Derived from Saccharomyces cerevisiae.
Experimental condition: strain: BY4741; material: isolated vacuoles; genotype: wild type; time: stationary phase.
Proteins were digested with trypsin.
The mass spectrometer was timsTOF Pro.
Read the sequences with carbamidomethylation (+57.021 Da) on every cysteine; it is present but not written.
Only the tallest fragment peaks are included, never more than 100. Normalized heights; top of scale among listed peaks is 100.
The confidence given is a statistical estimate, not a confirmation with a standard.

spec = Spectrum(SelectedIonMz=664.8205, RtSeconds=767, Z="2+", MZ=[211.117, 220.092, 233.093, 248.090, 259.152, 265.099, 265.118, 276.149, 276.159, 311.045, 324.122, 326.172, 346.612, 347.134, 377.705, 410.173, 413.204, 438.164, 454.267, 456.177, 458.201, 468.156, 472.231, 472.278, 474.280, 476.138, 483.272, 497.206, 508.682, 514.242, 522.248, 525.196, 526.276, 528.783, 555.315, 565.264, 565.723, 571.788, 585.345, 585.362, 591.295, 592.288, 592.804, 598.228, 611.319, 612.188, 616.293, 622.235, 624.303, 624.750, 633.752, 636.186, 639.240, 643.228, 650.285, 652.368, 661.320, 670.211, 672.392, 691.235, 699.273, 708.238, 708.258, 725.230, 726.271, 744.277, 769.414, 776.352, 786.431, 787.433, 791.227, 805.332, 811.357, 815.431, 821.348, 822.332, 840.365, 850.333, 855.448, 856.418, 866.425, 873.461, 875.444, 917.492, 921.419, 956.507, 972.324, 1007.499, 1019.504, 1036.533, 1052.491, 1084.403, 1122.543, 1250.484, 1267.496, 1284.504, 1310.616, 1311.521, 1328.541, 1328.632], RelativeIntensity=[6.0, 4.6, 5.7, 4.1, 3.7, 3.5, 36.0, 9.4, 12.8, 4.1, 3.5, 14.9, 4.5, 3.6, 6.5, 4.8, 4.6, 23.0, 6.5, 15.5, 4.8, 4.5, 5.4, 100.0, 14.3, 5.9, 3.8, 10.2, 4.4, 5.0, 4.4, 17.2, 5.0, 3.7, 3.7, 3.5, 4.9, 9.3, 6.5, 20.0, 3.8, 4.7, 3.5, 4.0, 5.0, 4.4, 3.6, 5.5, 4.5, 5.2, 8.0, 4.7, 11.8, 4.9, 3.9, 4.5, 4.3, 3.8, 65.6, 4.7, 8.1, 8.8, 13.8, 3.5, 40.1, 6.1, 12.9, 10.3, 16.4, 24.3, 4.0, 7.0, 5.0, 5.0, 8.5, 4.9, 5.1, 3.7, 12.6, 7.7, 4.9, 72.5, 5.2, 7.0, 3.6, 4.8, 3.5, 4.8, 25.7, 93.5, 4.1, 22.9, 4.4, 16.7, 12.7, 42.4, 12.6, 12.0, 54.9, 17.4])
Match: EYYSNSLPVEK
Match probability: 99%
PTMs: none
Chemical formula: C60H89N13O21
Mass error: -2.4 ppm
Bond coverage: 7 of 10
Protein match: Ribonucleoside-diphosphate reductase small chain 2 (RNR4, P49723)
Residues: 256-266
Taxon: Saccharomyces cerevisiae
Measured neutral mass: 1327.626 Da
Fragment annotation: {"y2 +EK": 276.159, "y4 +PV": 472.278, "y5 +L": 585.362, "y6 +S": 672.392, "y7 +N": 786.431, "y8 +S": 873.461, "y9 +Y": 1036.533, "b3 +EYY": 456.177, "b6 +SNS": 744.277, "y4-H2O": 454.267, "y7-NH3": 769.414, "y8-H2O": 855.448, "y9-NH3": 1019.504, "y10-H2O²⁺": 591.295, "b3-H2O": 438.164, "b4-H2O": 525.196, "b5-H2O": 639.240, "b6-H2O": 726.271, "a2": 265.118, "parent": 1328.632, "int PVE": 326.172}